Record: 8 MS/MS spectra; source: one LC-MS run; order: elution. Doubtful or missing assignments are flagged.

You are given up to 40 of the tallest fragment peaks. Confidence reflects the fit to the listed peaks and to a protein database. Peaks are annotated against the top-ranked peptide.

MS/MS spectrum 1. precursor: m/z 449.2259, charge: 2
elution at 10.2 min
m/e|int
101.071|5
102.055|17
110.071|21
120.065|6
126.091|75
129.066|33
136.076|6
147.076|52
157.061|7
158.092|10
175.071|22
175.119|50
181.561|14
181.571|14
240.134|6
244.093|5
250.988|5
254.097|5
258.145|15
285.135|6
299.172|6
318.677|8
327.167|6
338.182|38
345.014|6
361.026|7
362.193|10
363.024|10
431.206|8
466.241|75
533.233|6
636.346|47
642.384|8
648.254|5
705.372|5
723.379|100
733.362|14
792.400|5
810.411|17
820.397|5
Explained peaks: {"175.119": "y1 +R", "338.182": "y2 +Y", "466.241": "y3 +Q", "636.346": "y4 +K(+42.01)", "318.677": "y4++", "723.379": "y5 +S", "362.193": "y5++", "810.411": "y6 +S", "175.071": "b2 +SS", "158.092": "y1-NH3", "705.372": "y5-H2O", "792.400": "y6-H2O", "157.061": "b2-H2O", "244.093": "b3-H2O", "147.076": "a2", "240.134": "internal SK(+42.01)-H2O", "258.145": "internal SK(+42.01)", "299.172": "internal K(+42.01)Q", "101.071": "immonium Q", "126.091": "immonium K(ac)-NH3", "136.076": "immonium Y"}
What it could be: {"SSSK(+42.01)QYR": 0.98}
Elemental formula: C37H60N12O14
Calculated mass: 896.4352 Da
Precursor mass error: +2.3 ppm
Protein: Transcription elongation factor SPT5 (SPT5, P27692)

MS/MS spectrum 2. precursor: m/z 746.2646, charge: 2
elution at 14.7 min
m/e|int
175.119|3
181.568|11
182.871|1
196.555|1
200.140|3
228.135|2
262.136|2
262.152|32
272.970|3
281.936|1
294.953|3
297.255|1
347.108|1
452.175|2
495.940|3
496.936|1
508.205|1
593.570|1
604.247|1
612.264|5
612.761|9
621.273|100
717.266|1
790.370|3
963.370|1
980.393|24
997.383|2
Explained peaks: none
What it could be: none found

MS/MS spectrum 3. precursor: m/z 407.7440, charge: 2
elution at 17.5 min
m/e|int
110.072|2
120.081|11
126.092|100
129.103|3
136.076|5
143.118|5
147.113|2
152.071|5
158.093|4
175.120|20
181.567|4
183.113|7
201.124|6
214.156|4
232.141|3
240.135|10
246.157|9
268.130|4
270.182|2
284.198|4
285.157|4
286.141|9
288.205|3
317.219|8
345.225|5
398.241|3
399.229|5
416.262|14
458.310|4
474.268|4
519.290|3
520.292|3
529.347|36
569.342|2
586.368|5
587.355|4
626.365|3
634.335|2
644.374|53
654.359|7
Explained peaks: {"175.120": "y1 +R", "416.262": "y3 +LQ", "529.347": "y4 +L", "644.374": "y5 +D", "286.141": "b3 +GID", "399.229": "b4 +L", "158.093": "y1-NH3", "626.365": "y5-H2O", "268.130": "b3-H2O", "143.118": "a2"}
What it could be: {"GIDLLQR": 0.50, "IGDLGLAR": 0.25}

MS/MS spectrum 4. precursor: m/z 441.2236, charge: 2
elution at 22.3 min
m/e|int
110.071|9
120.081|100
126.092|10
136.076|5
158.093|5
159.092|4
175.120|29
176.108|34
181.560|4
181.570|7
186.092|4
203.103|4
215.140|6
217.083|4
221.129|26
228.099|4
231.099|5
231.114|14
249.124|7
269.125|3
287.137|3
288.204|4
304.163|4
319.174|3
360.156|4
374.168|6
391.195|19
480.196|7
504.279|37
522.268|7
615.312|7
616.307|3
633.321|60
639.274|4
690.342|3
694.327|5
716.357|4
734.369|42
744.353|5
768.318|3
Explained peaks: {"175.120": "y1 +R", "304.163": "y2 +E", "391.195": "y3 +S", "504.279": "y4 +L", "633.321": "y5 +E", "734.369": "y6 +T", "249.124": "b2 +FT", "158.093": "y1-NH3", "287.137": "y2-NH3", "374.168": "y3-NH3", "615.312": "y5-H2O", "716.357": "y6-H2O", "231.114": "b2-H2O", "360.156": "b3-H2O", "221.129": "a2", "203.103": "internal TE-CO", "217.083": "internal SE", "231.099": "internal TE", "120.081": "immonium F"}
What it could be: {"FTELSER": 0.99}
Elemental formula: C38H60N10O14
Calculated mass: 880.4290 Da
Precursor mass error: +4.1 ppm
Protein: SAGA complex/NuA4 acetyltransferase complex subunit TRA1 (TRA1, P38811)

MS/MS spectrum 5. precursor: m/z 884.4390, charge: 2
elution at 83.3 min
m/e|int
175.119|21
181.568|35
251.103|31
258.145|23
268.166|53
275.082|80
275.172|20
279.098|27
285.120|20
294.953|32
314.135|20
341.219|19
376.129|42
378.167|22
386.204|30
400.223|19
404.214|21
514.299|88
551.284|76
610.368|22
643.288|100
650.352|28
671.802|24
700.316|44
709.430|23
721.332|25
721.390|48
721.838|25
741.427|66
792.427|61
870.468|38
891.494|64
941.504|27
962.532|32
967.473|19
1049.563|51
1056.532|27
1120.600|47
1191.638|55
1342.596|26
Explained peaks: none
What it could be: no peptide assigned

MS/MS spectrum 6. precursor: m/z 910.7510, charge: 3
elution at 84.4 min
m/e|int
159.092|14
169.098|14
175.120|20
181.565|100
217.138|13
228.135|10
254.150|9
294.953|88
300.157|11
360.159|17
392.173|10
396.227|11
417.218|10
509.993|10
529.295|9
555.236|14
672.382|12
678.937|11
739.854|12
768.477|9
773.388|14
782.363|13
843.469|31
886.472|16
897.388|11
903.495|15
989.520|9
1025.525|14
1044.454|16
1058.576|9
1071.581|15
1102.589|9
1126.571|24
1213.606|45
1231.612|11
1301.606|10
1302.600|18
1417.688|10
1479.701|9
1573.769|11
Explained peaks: {"175.120": "y1 +R", "843.469": "y8", "1071.581": "y10 +DI", "1231.612": "y11 +C(+57.02)", "1417.688": "y12 +W", "1213.606": "y11-H2O", "228.135": "internal IGG", "159.092": "immonium W"}
What it could be: {"IQFSC(+57.02)FDGGSDVWC(+57.02)DIGGK(+42.01)DLGVR": 0.60}

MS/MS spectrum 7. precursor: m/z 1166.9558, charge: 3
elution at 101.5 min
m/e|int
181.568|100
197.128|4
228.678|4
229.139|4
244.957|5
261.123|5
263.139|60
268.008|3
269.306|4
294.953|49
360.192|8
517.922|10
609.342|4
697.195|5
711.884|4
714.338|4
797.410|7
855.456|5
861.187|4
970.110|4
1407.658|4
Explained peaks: none
What it could be: unassigned

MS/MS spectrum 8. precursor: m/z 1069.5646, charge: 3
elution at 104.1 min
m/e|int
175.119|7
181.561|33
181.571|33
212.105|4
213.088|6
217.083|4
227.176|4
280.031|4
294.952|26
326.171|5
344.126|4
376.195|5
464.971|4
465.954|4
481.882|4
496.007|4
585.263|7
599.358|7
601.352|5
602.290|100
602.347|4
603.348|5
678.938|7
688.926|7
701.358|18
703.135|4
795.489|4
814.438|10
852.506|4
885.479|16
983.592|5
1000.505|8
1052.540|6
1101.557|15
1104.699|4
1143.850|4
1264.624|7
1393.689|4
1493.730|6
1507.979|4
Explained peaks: {"175.119": "y1 +R", "376.195": "y3 +NS", "602.290": "y5 +PE", "701.358": "y6 +V", "814.438": "y7 +L", "885.479": "y8 +A", "1000.505": "y9 +D", "1101.557": "y10 +T", "1264.624": "y11 +Y", "1493.730": "y13 +TQ", "227.176": "b2 +IL", "599.358": "b6", "983.592": "b9 +LTK(+42.01)", "585.263": "y5-NH3", "795.489": "b8-H2O", "213.088": "internal PD", "217.083": "internal TD", "326.171": "internal PDL"}
What it could be: {"ILAMGLLTK(+42.01)YEPDLLTQYTDALVPENSR": 0.90}
Elemental formula: C144H232N34O46S
Calculated mass: 3205.6581 Da
Precursor mass error: +4.3 ppm
Protein: A-factor-processing enzyme (STE23, Q06010)

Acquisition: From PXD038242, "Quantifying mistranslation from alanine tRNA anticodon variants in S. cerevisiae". Derived from Saccharomyces cerevisiae. The sample: material: cells; medium: medium lacking leucine and uracil. Proteins were digested with trypsin. Spectra were recorded on Orbitrap Eclipse using HCD fragmentation.